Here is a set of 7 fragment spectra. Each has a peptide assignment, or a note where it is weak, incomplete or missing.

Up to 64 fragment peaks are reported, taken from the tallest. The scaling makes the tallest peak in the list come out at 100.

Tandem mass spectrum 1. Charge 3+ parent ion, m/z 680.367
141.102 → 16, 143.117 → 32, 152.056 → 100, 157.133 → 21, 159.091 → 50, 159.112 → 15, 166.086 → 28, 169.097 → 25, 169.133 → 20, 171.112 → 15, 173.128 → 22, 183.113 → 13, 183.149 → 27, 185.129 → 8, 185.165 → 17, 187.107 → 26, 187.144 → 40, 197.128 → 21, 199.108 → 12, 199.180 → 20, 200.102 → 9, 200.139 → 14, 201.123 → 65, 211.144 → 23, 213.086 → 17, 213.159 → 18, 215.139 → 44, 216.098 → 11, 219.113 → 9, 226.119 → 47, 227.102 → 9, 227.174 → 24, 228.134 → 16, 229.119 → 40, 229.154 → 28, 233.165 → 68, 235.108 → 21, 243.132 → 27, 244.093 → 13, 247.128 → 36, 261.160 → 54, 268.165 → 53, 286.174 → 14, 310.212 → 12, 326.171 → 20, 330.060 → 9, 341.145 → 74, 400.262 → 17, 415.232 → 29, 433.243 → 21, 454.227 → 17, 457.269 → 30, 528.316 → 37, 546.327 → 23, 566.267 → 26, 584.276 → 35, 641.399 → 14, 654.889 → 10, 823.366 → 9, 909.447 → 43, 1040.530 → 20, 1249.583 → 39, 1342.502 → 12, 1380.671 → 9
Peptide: LFATLLPQDPTFHTPLDL
Probability correct: 0.90
Other candidates: nothing close
Mods: none
Intensity explained: 35%
Interpreted peaks:
141.102 → 16 unknown, 143.117 → 32 unknown, 152.056 → 100 unknown, 157.133 → 21 unknown, 159.091 → 50 unknown, 159.112 → 15 unknown, 166.086 → 28 unknown, 169.097 → 25 unknown, 169.133 → 20 unknown, 171.112 → 15 unknown, 173.128 → 22 unknown, 183.113 → 13 unknown, 183.149 → 27 unknown, 185.129 → 8 unknown, 185.165 → 17 unknown, 187.107 → 26 unknown, 187.144 → 40 unknown, 197.128 → 21 unknown, 199.108 → 12 unknown, 199.180 → 20 unknown, 200.102 → 9 unknown, 200.139 → 14 unknown, 201.123 → 65 unknown, 211.144 → 23 unknown, 213.086 → 17 unknown, 213.159 → 18 unknown, 215.139 → 44 unknown, 216.098 → 11 unknown, 219.113 → 9 unknown, 226.119 → 47 unknown, 227.102 → 9 unknown, 227.174 → 24 unknown, 228.134 → 16 unknown, 229.119 → 40 y2-H2O+, 229.154 → 28 unknown, 233.165 → 68 a2+, 235.108 → 21 unknown, 243.132 → 27 unknown, 244.093 → 13 unknown, 247.128 → 36 y2+, 261.160 → 54 b2+, 268.165 → 53 int. ATL-H2O, 286.174 → 14 int. ATL, 310.212 → 12 unknown, 326.171 → 20 int. PLD, 330.060 → 9 unknown, 341.145 → 74 int. PQD, 400.262 → 17 unknown, 415.232 → 29 b4-H2O+, 433.243 → 21 b4+, 454.227 → 17 int. LPQD, 457.269 → 30 y4+, 528.316 → 37 b5-H2O+, 546.327 → 23 b5+, 566.267 → 26 unknown, 584.276 → 35 int. PTFHT, 641.399 → 14 b6-H2O+, 654.889 → 10 unknown, 823.366 → 9 unknown, 909.447 → 43 unknown, 1040.530 → 20 y9+, 1249.583 → 39 unknown, 1342.502 → 12 unknown, 1380.671 → 9 y12+

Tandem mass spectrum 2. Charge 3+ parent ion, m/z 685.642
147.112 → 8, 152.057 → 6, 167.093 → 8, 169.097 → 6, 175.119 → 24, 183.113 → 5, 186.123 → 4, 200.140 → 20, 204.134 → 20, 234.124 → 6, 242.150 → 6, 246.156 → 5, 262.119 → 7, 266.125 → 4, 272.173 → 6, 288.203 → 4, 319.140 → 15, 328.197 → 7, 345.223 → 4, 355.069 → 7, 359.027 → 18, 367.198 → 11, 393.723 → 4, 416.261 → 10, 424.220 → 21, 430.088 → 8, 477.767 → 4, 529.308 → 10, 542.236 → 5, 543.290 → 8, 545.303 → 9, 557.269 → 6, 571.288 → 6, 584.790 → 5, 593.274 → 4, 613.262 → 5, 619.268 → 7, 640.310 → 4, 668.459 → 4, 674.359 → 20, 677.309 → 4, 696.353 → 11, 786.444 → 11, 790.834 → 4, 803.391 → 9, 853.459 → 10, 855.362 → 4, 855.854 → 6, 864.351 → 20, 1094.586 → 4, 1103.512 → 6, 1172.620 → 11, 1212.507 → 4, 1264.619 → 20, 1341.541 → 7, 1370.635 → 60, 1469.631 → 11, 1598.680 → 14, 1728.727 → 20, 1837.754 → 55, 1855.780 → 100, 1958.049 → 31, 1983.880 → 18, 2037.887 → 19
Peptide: AKQEEKEEEEEEEAVAR, carrying a sodium ion in place of a proton (+21.982 Da) at an undetermined site
Probability correct: 0.90
Other candidates: nothing close
Interpreted peaks:
147.112 → 8 unknown, 152.057 → 6 unknown, 167.093 → 8 unknown, 169.097 → 6 unknown, 175.119 → 24 y1+, 183.113 → 5 b2-NH3+, 186.123 → 4 unknown, 200.140 → 20 b2+, 204.134 → 20 unknown, 234.124 → 6 unknown, 242.150 → 6 int. AVA, 246.156 → 5 y2+, 262.119 → 7 unknown, 266.125 → 4 unknown, 272.173 → 6 unknown, 288.203 → 4 unknown, 319.140 → 15 unknown, 328.197 → 7 b3+, 345.223 → 4 y3+, 355.069 → 7 unknown, 359.027 → 18 unknown, 367.198 → 11 unknown, 393.723 → 4 unknown, 416.261 → 10 y4+, 424.220 → 21 unknown, 430.088 → 8 unknown, 477.767 → 4 unknown, 529.308 → 10 unknown, 542.236 → 5 y9++, 543.290 → 8 unknown, 545.303 → 9 y5+, 557.269 → 6 unknown, 571.288 → 6 unknown, 584.790 → 5 unknown, 593.274 → 4 unknown, 613.262 → 5 unknown, 619.268 → 7 y15+++, 640.310 → 4 unknown, 668.459 → 4 unknown, 674.359 → 20 unknown, 677.309 → 4 unknown, 696.353 → 11 unknown, 786.444 → 11 unknown, 790.834 → 4 y13-H2O++, 803.391 → 9 y7+, 853.459 → 10 unknown, 855.362 → 4 y14-H2O++, 855.854 → 6 b14++, 864.351 → 20 unknown, 1094.586 → 4 unknown, 1103.512 → 6 unknown, 1172.620 → 11 unknown, 1212.507 → 4 y10+, 1264.619 → 20 unknown, 1341.541 → 7 y11+, 1370.635 → 60 unknown, 1469.631 → 11 y12+, 1598.680 → 14 y13+, 1728.727 → 20 unknown, 1837.754 → 55 y15-H2O+, 1855.780 → 100 y15+, 1958.049 → 31 unknown, 1983.880 → 18 y16+, 2037.887 → 19 unknown

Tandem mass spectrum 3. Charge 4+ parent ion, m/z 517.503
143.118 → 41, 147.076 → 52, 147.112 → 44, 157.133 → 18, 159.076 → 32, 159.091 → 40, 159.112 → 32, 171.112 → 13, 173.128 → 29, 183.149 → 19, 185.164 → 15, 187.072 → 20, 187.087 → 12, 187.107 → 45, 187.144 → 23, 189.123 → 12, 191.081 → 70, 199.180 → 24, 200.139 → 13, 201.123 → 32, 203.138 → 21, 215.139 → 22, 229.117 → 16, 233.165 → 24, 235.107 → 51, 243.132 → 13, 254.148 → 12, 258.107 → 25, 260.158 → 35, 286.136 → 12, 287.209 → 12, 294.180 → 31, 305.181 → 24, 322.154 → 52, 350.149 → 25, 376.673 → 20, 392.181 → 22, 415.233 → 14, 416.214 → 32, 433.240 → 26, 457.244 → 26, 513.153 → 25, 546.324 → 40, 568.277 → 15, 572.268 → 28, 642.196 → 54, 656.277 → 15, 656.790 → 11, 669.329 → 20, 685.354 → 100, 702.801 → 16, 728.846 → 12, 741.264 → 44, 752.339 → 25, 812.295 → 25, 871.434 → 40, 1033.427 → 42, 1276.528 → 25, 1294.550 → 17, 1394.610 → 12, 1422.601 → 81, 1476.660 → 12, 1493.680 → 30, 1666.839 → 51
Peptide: GEDVPLTEQTVSQVLQSAK with a calcium ion in place of two protons (+37.947 Da); the site is not settled
Probability correct: 0.90
Other candidates: nothing close
Interpreted peaks:
143.118 → 41 unknown, 147.076 → 52 unknown, 147.112 → 44 y1+, 157.133 → 18 unknown, 159.076 → 32 a2+, 159.091 → 40 unknown, 159.112 → 32 unknown, 171.112 → 13 unknown, 173.128 → 29 unknown, 183.149 → 19 unknown, 185.164 → 15 unknown, 187.072 → 20 b2+, 187.087 → 12 unknown, 187.107 → 45 unknown, 187.144 → 23 unknown, 189.123 → 12 unknown, 191.081 → 70 unknown, 199.180 → 24 unknown, 200.139 → 13 y2-H2O+, 201.123 → 32 y2-NH3+, 203.138 → 21 unknown, 215.139 → 22 unknown, 229.117 → 16 unknown, 233.165 → 24 unknown, 235.107 → 51 unknown, 243.132 → 13 unknown, 254.148 → 12 unknown, 258.107 → 25 unknown, 260.158 → 35 unknown, 286.136 → 12 unknown, 287.209 → 12 unknown, 294.180 → 31 unknown, 305.181 → 24 y3+, 322.154 → 52 unknown, 350.149 → 25 unknown, 376.673 → 20 unknown, 392.181 → 22 unknown, 415.233 → 14 y4-H2O+, 416.214 → 32 y4-NH3+, 433.240 → 26 y4+, 457.244 → 26 unknown, 513.153 → 25 unknown, 546.324 → 40 y5+, 568.277 → 15 unknown, 572.268 → 28 unknown, 642.196 → 54 unknown, 656.277 → 15 unknown, 656.790 → 11 unknown, 669.329 → 20 unknown, 685.354 → 100 unknown, 702.801 → 16 unknown, 728.846 → 12 y13++, 741.264 → 44 unknown, 752.339 → 25 unknown, 812.295 → 25 unknown, 871.434 → 40 unknown, 1033.427 → 42 unknown, 1276.528 → 25 b12-H2O+, 1294.550 → 17 b12+, 1394.610 → 12 a13+, 1422.601 → 81 b13+, 1476.660 → 12 unknown, 1493.680 → 30 unknown, 1666.839 → 51 y15+

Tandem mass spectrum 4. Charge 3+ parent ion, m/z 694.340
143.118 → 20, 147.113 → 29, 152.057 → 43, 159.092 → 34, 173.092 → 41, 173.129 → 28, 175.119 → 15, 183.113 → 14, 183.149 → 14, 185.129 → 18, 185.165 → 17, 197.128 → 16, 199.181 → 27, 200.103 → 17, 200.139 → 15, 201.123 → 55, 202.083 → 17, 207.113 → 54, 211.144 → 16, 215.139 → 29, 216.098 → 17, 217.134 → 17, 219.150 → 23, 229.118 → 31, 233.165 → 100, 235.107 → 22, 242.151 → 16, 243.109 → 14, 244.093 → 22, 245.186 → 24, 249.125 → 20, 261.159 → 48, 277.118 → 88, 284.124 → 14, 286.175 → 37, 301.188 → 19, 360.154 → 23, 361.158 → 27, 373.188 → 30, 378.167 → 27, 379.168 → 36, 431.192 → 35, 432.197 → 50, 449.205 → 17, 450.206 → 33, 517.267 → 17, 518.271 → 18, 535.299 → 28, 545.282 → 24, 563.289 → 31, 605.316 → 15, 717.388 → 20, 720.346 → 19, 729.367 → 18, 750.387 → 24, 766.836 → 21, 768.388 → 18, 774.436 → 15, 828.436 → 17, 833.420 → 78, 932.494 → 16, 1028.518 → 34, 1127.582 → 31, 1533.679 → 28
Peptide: VENQENVSNLVIDDTELK, carrying a sodium ion in place of a proton (+21.982 Da) at an undetermined site
Probability correct: 0.40
Other candidates: nothing close
Interpreted peaks:
143.118 → 20 unknown, 147.113 → 29 y1+, 152.057 → 43 unknown, 159.092 → 34 unknown, 173.092 → 41 unknown, 173.129 → 28 unknown, 175.119 → 15 unknown, 183.113 → 14 unknown, 183.149 → 14 unknown, 185.129 → 18 unknown, 185.165 → 17 unknown, 197.128 → 16 unknown, 199.181 → 27 unknown, 200.103 → 17 unknown, 200.139 → 15 unknown, 201.123 → 55 a2+, 202.083 → 17 unknown, 207.113 → 54 unknown, 211.144 → 16 unknown, 215.139 → 29 unknown, 216.098 → 17 unknown, 217.134 → 17 unknown, 219.150 → 23 unknown, 229.118 → 31 b2+, 233.165 → 100 unknown, 235.107 → 22 unknown, 242.151 → 16 unknown, 243.109 → 14 unknown, 244.093 → 22 unknown, 245.186 → 24 unknown, 249.125 → 20 unknown, 261.159 → 48 unknown, 277.118 → 88 unknown, 284.124 → 14 unknown, 286.175 → 37 unknown, 301.188 → 19 unknown, 360.154 → 23 unknown, 361.158 → 27 unknown, 373.188 → 30 unknown, 378.167 → 27 unknown, 379.168 → 36 unknown, 431.192 → 35 unknown, 432.197 → 50 unknown, 449.205 → 17 unknown, 450.206 → 33 unknown, 517.267 → 17 unknown, 518.271 → 18 unknown, 535.299 → 28 unknown, 545.282 → 24 unknown, 563.289 → 31 unknown, 605.316 → 15 y5+, 717.388 → 20 unknown, 720.346 → 19 y6+, 729.367 → 18 unknown, 750.387 → 24 unknown, 766.836 → 21 unknown, 768.388 → 18 unknown, 774.436 → 15 unknown, 828.436 → 17 unknown, 833.420 → 78 y7+, 932.494 → 16 y8+, 1028.518 → 34 unknown, 1127.582 → 31 unknown, 1533.679 → 28 unknown

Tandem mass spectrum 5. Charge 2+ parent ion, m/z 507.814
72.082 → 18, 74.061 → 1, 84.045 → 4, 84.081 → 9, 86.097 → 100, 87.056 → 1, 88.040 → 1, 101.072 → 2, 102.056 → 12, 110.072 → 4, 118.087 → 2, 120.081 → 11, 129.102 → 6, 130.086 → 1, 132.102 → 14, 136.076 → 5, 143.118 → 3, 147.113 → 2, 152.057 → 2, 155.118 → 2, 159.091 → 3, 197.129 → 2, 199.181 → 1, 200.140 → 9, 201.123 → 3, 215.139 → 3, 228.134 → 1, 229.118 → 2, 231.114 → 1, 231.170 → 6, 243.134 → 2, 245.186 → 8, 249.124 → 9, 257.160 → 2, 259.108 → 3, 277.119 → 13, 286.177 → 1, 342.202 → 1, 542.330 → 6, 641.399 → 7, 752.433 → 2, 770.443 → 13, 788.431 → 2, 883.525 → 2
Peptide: KQTALVELL
Probability correct: 0.99
Other candidates: nothing close
Mods: none
Intensity explained: 70%
Interpreted peaks:
72.082 → 18 immonium V, 74.061 → 1 immonium T, 84.045 → 4 immonium E-H2O, 84.081 → 9 immonium K-NH3, 86.097 → 100 immonium L/I, 87.056 → 1 unknown, 88.040 → 1 unknown, 101.072 → 2 immonium Q, 102.056 → 12 immonium E, 110.072 → 4 unknown, 118.087 → 2 unknown, 120.081 → 11 unknown, 129.102 → 6 unknown, 130.086 → 1 unknown, 132.102 → 14 y1+, 136.076 → 5 unknown, 143.118 → 3 unknown, 147.113 → 2 unknown, 152.057 → 2 unknown, 155.118 → 2 unknown, 159.091 → 3 unknown, 197.129 → 2 unknown, 199.181 → 1 unknown, 200.140 → 9 unknown, 201.123 → 3 int. VE-CO, 215.139 → 3 int. EL-CO, 228.134 → 1 unknown, 229.118 → 2 int. VE, 231.114 → 1 unknown, 231.170 → 6 unknown, 243.134 → 2 int. EL, 245.186 → 8 y2+, 249.124 → 9 unknown, 257.160 → 2 b2+, 259.108 → 3 unknown, 277.119 → 13 unknown, 286.177 → 1 int. TAL, 342.202 → 1 int. LVE, 542.330 → 6 b5+, 641.399 → 7 b6+, 752.433 → 2 b7-H2O+, 770.443 → 13 b7+, 788.431 → 2 unknown, 883.525 → 2 b8+

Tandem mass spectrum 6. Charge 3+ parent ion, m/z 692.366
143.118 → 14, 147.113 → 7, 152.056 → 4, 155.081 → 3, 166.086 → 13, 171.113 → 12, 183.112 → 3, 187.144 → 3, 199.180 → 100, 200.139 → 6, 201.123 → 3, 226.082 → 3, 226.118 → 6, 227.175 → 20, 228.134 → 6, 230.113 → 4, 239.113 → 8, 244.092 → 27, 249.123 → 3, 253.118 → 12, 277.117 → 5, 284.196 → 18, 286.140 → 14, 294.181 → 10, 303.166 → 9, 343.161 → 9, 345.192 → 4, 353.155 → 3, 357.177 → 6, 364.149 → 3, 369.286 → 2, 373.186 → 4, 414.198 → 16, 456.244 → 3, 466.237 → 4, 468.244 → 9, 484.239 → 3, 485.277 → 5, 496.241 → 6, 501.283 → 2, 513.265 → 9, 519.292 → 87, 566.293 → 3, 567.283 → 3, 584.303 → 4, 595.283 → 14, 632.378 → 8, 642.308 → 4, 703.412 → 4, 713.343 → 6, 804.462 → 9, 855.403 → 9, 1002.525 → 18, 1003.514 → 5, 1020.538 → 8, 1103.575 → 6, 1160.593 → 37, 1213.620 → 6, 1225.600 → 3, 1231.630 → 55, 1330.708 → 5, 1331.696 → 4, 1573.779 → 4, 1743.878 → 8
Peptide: IIGLDQVAGM(+57.02)SETALPGAFK
Probability correct: 0.30
Other candidates: (+57.02)-IIGLDQVAGMSETALPGAFK, probability 0.30
Interpreted peaks (first sequence):
143.118 → 14 int. IG-CO, 147.113 → 7 y1+, 152.056 → 4 unknown, 155.081 → 3 int. PG, 166.086 → 13 unknown, 171.113 → 12 int. IG, 183.112 → 3 y3++, 187.144 → 3 unknown, 199.180 → 100 a2+, 200.139 → 6 int. QV-CO, 201.123 → 3 unknown, 226.082 → 3 unknown, 226.118 → 6 int. PGA, 227.175 → 20 b2+, 228.134 → 6 int. QV, 230.113 → 4 unknown, 239.113 → 8 unknown, 244.092 → 27 int. DQ, 249.123 → 3 unknown, 253.118 → 12 unknown, 277.117 → 5 unknown, 284.196 → 18 b3+, 286.140 → 14 int. GLD, 294.181 → 10 y2+, 303.166 → 9 unknown, 343.161 → 9 int. DQV, 345.192 → 4 unknown, 353.155 → 3 unknown, 357.177 → 6 int. LDQ, 364.149 → 3 unknown, 369.286 → 2 unknown, 373.186 → 4 int. PGAF, 414.198 → 16 int. GLDQ, 456.244 → 3 int. LDQV, 466.237 → 4 unknown, 468.244 → 9 unknown, 484.239 → 3 unknown, 485.277 → 5 unknown, 496.241 → 6 unknown, 501.283 → 2 unknown, 513.265 → 9 unknown, 519.292 → 87 y5+, 566.293 → 3 unknown, 567.283 → 3 unknown, 584.303 → 4 unknown, 595.283 → 14 unknown, 632.378 → 8 y6+, 642.308 → 4 unknown, 703.412 → 4 y7+, 713.343 → 6 unknown, 804.462 → 9 y8+, 855.403 → 9 unknown, 1002.525 → 18 y10-H2O+, 1003.514 → 5 y10-NH3+, 1020.538 → 8 y10+, 1103.575 → 6 unknown, 1160.593 → 37 unknown, 1213.620 → 6 unknown, 1225.600 → 3 unknown, 1231.630 → 55 unknown, 1330.708 → 5 unknown, 1331.696 → 4 unknown, 1573.779 → 4 unknown, 1743.878 → 8 unknown

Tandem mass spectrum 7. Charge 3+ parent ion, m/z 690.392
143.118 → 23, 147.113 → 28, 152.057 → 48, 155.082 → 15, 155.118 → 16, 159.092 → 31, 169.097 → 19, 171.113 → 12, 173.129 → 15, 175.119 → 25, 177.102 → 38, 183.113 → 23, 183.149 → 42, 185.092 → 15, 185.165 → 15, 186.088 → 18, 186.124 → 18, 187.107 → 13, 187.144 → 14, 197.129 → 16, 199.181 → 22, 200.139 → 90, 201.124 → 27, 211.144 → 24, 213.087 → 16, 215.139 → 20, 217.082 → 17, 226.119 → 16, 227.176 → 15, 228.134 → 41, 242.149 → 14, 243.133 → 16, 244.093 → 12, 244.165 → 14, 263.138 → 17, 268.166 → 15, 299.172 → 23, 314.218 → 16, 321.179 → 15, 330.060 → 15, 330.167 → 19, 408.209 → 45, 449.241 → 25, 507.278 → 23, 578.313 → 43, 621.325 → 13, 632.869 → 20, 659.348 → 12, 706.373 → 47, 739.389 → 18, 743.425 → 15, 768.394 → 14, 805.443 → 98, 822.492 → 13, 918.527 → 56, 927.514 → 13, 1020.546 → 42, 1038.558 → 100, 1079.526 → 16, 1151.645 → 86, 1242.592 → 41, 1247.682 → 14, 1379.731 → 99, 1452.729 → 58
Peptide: (+57.02)-KKPAGPSVSELIVQAVSSSK
Probability correct: 0.55
Other candidates: K(+57.02)KPAGPSVSELIVQAVSSSK, probability 0.35
Interpreted peaks (first sequence):
143.118 → 23 unknown, 147.113 → 28 y1+, 152.057 → 48 unknown, 155.082 → 15 unknown, 155.118 → 16 unknown, 159.092 → 31 unknown, 169.097 → 19 unknown, 171.113 → 12 unknown, 173.129 → 15 unknown, 175.119 → 25 unknown, 177.102 → 38 unknown, 183.113 → 23 unknown, 183.149 → 42 unknown, 185.092 → 15 unknown, 185.165 → 15 unknown, 186.088 → 18 unknown, 186.124 → 18 b1+, 187.107 → 13 unknown, 187.144 → 14 unknown, 197.129 → 16 unknown, 199.181 → 22 unknown, 200.139 → 90 unknown, 201.124 → 27 unknown, 211.144 → 24 unknown, 213.087 → 16 unknown, 215.139 → 20 unknown, 217.082 → 17 unknown, 226.119 → 16 int. PAG, 227.176 → 15 unknown, 228.134 → 41 unknown, 242.149 → 14 unknown, 243.133 → 16 unknown, 244.093 → 12 unknown, 244.165 → 14 unknown, 263.138 → 17 unknown, 268.166 → 15 unknown, 299.172 → 23 int. VQA, 314.218 → 16 b2+, 321.179 → 15 y3+, 330.060 → 15 unknown, 330.167 → 19 int. SEL, 408.209 → 45 y4+, 449.241 → 25 unknown, 507.278 → 23 y5+, 578.313 → 43 y6+, 621.325 → 13 unknown, 632.869 → 20 b12++, 659.348 → 12 unknown, 706.373 → 47 y7+, 739.389 → 18 unknown, 743.425 → 15 unknown, 768.394 → 14 unknown, 805.443 → 98 y8+, 822.492 → 13 b8+, 918.527 → 56 y9+, 927.514 → 13 unknown, 1020.546 → 42 b10-H2O+, 1038.558 → 100 b10+, 1079.526 → 16 unknown, 1151.645 → 86 b11+, 1242.592 → 41 unknown, 1247.682 → 14 y12+, 1379.731 → 99 unknown, 1452.729 → 58 unknown

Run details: This one is from Mus musculus. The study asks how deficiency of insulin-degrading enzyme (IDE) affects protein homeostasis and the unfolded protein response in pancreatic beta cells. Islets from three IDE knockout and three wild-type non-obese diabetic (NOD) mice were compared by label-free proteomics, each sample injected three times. The protease used was trypsin. The peptides were measured on timsTOF. These are deconvoluted peaks, so an ion of higher charge, the precursor included, can appear at its 1+ m/z.